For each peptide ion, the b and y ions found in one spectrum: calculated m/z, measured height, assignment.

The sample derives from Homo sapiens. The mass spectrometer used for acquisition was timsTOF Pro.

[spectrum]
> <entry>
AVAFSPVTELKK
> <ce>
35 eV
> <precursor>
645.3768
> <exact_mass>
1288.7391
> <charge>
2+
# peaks
242.150/0.265 "b3";
275.208/0.370 "y2";
388.292/0.166 "y3";
476.250/0.171 "b5";
517.334/0.180 "y4";
618.382/0.346 "y5";
672.372/0.204 "b7";
717.451/0.114 "y6";
814.503/1.000 "y7";
901.535/0.606 "y8";
1048.604/0.649 "y9";
1119.641/0.469 "y10"

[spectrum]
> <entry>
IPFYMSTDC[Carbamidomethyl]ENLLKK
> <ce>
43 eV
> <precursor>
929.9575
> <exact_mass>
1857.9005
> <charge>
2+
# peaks
211.144/0.878 "b2";
275.208/0.905 "y2";
358.213/1.000 "b3";
388.292/0.392 "y3";
501.376/0.311 "y4";
521.276/0.973 "b4";
615.419/0.541 "y5";
652.316/0.378 "b5";
739.348/0.338 "b6";
904.492/0.635 "y7";
955.423/0.176 "b8";
1019.519/0.135 "y8";
1120.567/0.554 "y9";
1207.599/0.351 "y10";
1244.496/0.878 "b10";
1338.639/0.811 "y11";
1501.703/0.135 "y12";
1584.707/0.311 "b13"

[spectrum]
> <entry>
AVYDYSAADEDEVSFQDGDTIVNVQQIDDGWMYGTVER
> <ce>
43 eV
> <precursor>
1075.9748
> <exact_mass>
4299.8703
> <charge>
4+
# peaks
304.162/0.743 "y2";
403.230/0.351 "y3";
428.205/0.797 "y7^2";
504.278/0.622 "y4";
561.299/0.406 "y5";
612.266/0.324 "b5";
724.362/0.459 "y6";
770.336/1.000 "b7";
785.354/0.716 "y13^2";
841.373/0.419 "b8";
849.383/0.635 "y14^2";
855.403/0.270 "y7";
898.917/0.689 "y15^2";
956.400/0.365 "b9";
1041.482/0.284 "y8";
1112.539/0.135 "y19^2";
1198.563/0.500 "y21^2";
1213.531/0.162 "y10";
1328.558/0.865 "y11";
1428.580/0.135 "b13"

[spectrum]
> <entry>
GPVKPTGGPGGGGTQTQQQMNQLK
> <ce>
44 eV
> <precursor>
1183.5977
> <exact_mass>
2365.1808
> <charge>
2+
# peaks
382.245/1.000 "b4";
388.255/0.491 "y3";
633.339/0.891 "y5";
694.388/0.400 "b8";
791.441/0.473 "b9";
848.462/0.218 "b10";
889.456/0.182 "y7";
1477.739/0.182 "b17"

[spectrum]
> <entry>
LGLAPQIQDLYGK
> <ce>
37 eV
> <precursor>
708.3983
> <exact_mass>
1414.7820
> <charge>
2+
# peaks
204.134/0.306 "y2";
284.197/0.468 "b3";
355.234/1.000 "b4";
367.198/0.202 "y3";
480.282/0.486 "y4";
580.345/0.168 "b6";
595.309/0.179 "y5";
693.429/0.139 "b7";
723.367/0.642 "y6";
836.451/0.237 "y7";
936.515/0.364 "b9";
964.510/0.197 "y8";
1061.563/0.439 "y9";
1132.600/0.353 "y10";
1302.705/0.058 "y12"

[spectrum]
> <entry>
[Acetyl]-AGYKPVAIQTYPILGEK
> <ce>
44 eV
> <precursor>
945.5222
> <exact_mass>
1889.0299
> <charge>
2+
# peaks
276.155/0.252 "y2";
333.177/0.252 "y3";
334.140/0.990 "b3";
446.261/0.677 "y4";
462.235/0.202 "b4";
559.287/0.364 "b5";
559.345/0.374 "y5";
656.398/1.000 "y6";
658.356/0.121 "b6";
729.393/0.202 "b7";
819.461/0.252 "y7";
842.477/0.364 "b8";
920.509/0.212 "y8";
970.536/0.475 "b9";
1048.567/0.616 "y9";
1071.583/0.101 "b10";
1161.651/0.475 "y10";
1232.688/0.273 "y11";
1234.647/0.646 "b11";
1331.757/0.131 "y12";
1428.810/0.242 "y13"

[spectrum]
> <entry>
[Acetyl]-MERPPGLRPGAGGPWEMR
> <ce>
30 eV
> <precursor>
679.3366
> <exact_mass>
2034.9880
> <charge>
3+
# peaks
306.159/0.167 "y2";
459.202/0.238 "b3";
490.261/0.325 "b8^2";
653.308/0.302 "b5";
659.838/1.000 "b13^2";
718.334/0.159 "y5";
740.878/0.611 "y14^2";
789.404/0.294 "y15^2";
823.413/0.079 "b7";
832.377/0.532 "y7";
865.925/0.452 "b16^2"

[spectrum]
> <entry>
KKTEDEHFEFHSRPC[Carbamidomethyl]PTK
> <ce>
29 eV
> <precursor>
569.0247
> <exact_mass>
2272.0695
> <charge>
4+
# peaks
565.282/1.000 "y9^2";
602.314/0.493 "b5";
703.338/0.236 "y11^2";
758.398/0.071 "y6";
771.867/0.300 "y12^2";
845.430/0.171 "y7";
893.902/0.343 "y14^2";
958.423/0.243 "y15^2";
1008.947/0.171 "y16^2"

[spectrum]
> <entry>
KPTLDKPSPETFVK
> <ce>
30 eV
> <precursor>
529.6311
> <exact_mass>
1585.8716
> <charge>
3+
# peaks
393.250/0.552 "y3";
404.216/0.200 "y7^2";
434.250/0.552 "b8^2";
440.287/0.371 "b4";
452.742/0.705 "y8^2";
494.297/0.267 "y4";
516.790/0.448 "y9^2";
547.298/0.619 "b10^2";
555.314/0.676 "b5";
574.303/0.257 "y10^2";
597.822/0.438 "b11^2";
623.340/0.457 "y5";
671.356/0.486 "b12^2";
683.409/0.438 "b6";
720.393/0.819 "y6";
720.890/1.000 "b13^2";
729.896/0.705 "y13^2";
807.425/0.533 "y7";
867.493/0.095 "b8";
904.477/0.362 "y8";
1093.589/0.124 "b10";
1147.599/0.381 "y10";
1194.636/0.200 "b11";
1260.683/0.428 "y11"